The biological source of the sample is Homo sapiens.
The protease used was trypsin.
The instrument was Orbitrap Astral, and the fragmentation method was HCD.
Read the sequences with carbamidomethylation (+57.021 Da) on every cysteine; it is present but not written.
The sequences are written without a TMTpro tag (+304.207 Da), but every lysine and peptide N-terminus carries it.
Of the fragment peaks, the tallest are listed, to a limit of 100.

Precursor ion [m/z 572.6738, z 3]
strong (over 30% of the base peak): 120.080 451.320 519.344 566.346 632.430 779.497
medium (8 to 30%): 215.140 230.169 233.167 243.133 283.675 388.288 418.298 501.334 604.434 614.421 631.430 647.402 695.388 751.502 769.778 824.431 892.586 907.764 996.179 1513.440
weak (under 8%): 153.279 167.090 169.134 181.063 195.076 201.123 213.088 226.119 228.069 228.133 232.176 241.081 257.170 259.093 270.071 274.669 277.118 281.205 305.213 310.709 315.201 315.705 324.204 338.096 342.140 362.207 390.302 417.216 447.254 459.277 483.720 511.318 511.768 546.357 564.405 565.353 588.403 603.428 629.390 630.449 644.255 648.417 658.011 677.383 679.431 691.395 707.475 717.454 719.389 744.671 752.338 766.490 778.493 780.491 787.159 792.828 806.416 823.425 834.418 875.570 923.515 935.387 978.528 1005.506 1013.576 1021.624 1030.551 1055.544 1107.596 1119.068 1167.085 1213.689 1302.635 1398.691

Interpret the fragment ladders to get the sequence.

The precursor's neutral mass is 1715.000 Da, given m/z 572.6738 and charge 3+.

y series, read from the C-terminus, starting from water plus a proton (19.018):
y1 451.320: +432.302 = K(+304.21)
y2 566.346: +115.026 = D
y3 695.388: +129.042 = E
y4 824.431: +129.043 = E
Spacing between the final y ion and MH+: 891.58 = residues left unassigned

Series: b; read from: N-terminus; start: a proton (1.007):
b1 418.298: +417.291 = L/I with the terminal +304.21
b2 519.344: +101.046 = T
b3 632.430: +113.086 = L/I
b4 779.497: +147.067 = F
b5 892.586: +113.089 = L/I
b6 1021.624: +129.038 = E
Step from the final b ion to the whole peptide (MH+ - H2O): 676.37 = residues left unassigned

We match the spectrum to ITLFLEEDK, calculated mass 1715.000 Da. Note that the steps do not separate L from I.

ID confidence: almost certain, 99%
Peak annotations: 451.320 = y1 +K; 566.346 = y2 +D; 283.675 = y2^2; 695.388 = y3 +E; 824.431 = y4 +E; 418.298 = b1 +I; 519.344 = b2 +T; 632.430 = b3 +L; 779.497 = b4 +F; 892.586 = b5 +L; 1021.624 = b6 +E; 274.669 = y2-H2O^2; 677.383 = y3-H2O; 806.416 = y4-H2O; 501.334 = b2-H2O; 614.421 = b3-H2O; 390.302 = a1; 604.434 = a3; 751.502 = a4; 215.140 = TL internal; 241.081 = EE-H2O internal; 243.133 = LE internal; 259.093 = EE internal; 362.207 = TLF internal; 120.080 = imm(F); 305.213 = cleaved tag